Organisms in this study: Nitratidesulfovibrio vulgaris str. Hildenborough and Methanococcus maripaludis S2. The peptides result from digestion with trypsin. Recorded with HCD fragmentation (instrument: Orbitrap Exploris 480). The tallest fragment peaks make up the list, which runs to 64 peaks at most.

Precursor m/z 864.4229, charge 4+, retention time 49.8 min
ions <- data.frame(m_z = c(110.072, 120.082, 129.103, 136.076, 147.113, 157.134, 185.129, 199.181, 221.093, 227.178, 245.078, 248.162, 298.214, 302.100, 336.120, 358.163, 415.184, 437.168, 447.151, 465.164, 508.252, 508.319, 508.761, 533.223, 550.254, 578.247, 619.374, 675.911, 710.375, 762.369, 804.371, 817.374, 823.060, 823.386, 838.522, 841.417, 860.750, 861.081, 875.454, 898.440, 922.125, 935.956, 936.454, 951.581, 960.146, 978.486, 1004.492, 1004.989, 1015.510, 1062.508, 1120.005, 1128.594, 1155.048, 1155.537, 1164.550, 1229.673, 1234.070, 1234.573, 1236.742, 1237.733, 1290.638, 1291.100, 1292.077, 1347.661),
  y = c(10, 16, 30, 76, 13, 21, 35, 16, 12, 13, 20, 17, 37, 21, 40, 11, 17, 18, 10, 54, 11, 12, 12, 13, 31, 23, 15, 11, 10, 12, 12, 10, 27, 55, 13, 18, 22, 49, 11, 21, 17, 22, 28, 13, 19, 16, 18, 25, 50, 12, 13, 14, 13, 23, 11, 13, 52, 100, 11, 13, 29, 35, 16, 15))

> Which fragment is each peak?
y1 +K 147.113, y2 +T 248.162, y4 +LF 508.319, y6 +SD 710.375, y7 +M 841.417, y8 +H 978.486, y9 +W 1164.550, y15(2+) 935.956, y16(2+) +H 1004.492, y19(2+) +ADD 1155.048, y21(2+) +GT 1234.070, y21(3+) 823.060, y22(3+) +L 860.750, y23(3+) +L 898.440, y24(3+) +A 922.125, b2 +YG 221.093, b3 +D 336.120, b4 +E 465.164, b5 +I 578.247, b7 +LA 762.369, b8 +L 875.454, y1-H2O 129.103, b4-H2O 447.151, b11-H2O 1128.594, a4 437.168, a5 550.254, int(LA-CO) 157.134, int(LA) 185.129, int(IL-CO) 199.181, int(IL) 227.178, int(DE) 245.078, int(ILA) 298.214, int(GDE) 302.100, int(DEI) 358.163, int(GDEI) 415.184, H immonium 110.072, F immonium 120.082, Y immonium 136.076, y22(3+) isotope 861.081, y15(2+) isotope 936.454, y16(2+) isotope 1004.989, y21(2+) isotope 1234.573

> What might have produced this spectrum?
YGDEILALLGTADDHPVLHEMWHMSDLFTK
Confidence: very strong

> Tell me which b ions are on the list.
b2, b3, b4, b5, b7 and b8.

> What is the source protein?
Pyruvate:ferredoxin oxidoreductase (poR, Q726T1, Nitratidesulfovibrio vulgaris), residues 926 to 955.

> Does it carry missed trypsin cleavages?
It has none.